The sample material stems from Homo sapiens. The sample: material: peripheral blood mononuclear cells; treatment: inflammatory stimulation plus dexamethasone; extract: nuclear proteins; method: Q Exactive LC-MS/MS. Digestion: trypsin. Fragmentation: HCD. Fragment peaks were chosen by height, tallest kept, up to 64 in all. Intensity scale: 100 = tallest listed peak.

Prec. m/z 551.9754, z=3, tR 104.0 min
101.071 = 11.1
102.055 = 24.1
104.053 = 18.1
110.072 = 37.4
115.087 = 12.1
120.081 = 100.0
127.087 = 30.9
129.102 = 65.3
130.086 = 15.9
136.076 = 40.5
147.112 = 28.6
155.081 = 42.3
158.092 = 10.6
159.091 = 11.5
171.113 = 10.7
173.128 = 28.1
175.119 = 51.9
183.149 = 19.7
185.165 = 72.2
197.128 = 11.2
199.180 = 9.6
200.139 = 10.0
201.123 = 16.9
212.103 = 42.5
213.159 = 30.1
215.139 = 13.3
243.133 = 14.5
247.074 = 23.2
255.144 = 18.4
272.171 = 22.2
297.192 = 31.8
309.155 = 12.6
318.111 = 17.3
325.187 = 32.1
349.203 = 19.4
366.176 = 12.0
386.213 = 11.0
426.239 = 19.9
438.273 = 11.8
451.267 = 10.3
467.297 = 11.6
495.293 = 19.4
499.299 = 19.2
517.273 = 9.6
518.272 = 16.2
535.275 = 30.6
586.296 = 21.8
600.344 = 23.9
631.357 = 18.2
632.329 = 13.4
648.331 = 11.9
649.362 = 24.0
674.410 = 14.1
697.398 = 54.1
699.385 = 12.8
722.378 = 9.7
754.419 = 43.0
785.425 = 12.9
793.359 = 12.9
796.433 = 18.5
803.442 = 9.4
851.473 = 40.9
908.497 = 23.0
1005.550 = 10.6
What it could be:
  PGGLLGPGPGPGPTLNPR, probability 99%
Modifications: none
Elemental formula: C74H120N22O21
Theoretical neutral mass: 1652.8998 Da
Precursor mass error: +2.7 ppm
Matched intensity: 47%
Bonds covered: 15 of 17
Source protein: Decreased expression in renal and prostate cancer protein (DERPC, P0CG12)
Location: 115-132
Observed mass: 1652.904 Da
Order not shown by the fragments: P1-G2, P7-G8
Fragment annotation:
y6: 697.398
y1: 175.119
y7: 754.419
b3: 212.103
b2: 155.081
y8: 851.473
b4: 325.187
a4: 297.192
a2: 127.087
b8: 649.362
y5: 600.344
y9: 908.497
y2: 272.171
y8(2+): 426.239
b6: 495.293
y6(2+): 349.203
y4: 499.299
y2-17: 255.144
b8-18: 631.357
int TL: 215.139
b10-18: 785.425
int GPGP: 309.155
b5: 438.273
a6: 467.297
int TL-18: 197.128
y3: 386.213
int GL: 171.113
y1-17: 158.092
y10: 1005.550
b10: 803.442